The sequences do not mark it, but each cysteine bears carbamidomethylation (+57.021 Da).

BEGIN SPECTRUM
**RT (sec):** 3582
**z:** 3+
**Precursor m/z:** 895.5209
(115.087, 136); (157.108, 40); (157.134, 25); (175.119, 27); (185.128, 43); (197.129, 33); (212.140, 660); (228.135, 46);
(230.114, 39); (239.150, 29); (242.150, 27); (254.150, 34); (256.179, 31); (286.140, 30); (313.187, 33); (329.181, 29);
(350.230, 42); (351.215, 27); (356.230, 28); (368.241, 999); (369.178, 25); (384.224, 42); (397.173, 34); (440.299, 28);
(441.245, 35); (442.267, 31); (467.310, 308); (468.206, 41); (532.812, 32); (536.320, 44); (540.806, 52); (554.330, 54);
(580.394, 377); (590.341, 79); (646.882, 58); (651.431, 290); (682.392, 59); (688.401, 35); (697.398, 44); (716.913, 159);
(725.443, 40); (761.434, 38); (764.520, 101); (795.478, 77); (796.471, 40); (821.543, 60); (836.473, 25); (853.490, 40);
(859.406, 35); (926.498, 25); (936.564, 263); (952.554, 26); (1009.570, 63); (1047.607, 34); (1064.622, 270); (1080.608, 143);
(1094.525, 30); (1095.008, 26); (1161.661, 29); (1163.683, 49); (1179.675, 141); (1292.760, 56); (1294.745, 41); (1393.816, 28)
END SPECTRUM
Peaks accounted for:
- 936.564: y9
- 1064.622: y10 +Q
- 532.812: y10^2+
- 1163.683: y11 +V
- 185.128: b2 +LA
- 313.187: b4 +AG
- 384.224: b5 +A
- 441.245: b6 +G
- 554.330: b7 +L
- 682.392: b8 +Q
- 795.478: b9 +L
- 1009.570: b11 +VD
- 1080.608: b12 +A
- 1179.675: b13 +V
- 1292.760: b14 +L
- 1393.816: b15 +T
- 351.215: y3-18
- 536.320: b7-18
- 1161.661: b13-18
- 157.134: a2
- 356.230: a5
- 228.135: internal-GAV
- 230.114: internal-TGA
- 242.150: internal-AGL
- 286.140: internal-VDA
- 329.181: internal-TGAV
- 440.299: internal-ALVR
Best match: LAAGAGLQLVDAVLTGAVQNGLALVRPP
Conf.: 99%
Other contenders: none
Formula: C120H206N34O35; Monoisotopic mass: 2683.5385 Da; Bonds covered: 15 of 27; From protein: Polyamine deacetylase HDAC10 (HDAC10, Q969S8); Location: 105-132; Protein's organism: Homo sapiens; Measured neutral mass: 2683.541 Da

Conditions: The specimen is from Homo sapiens. Acquired with HCD fragmentation.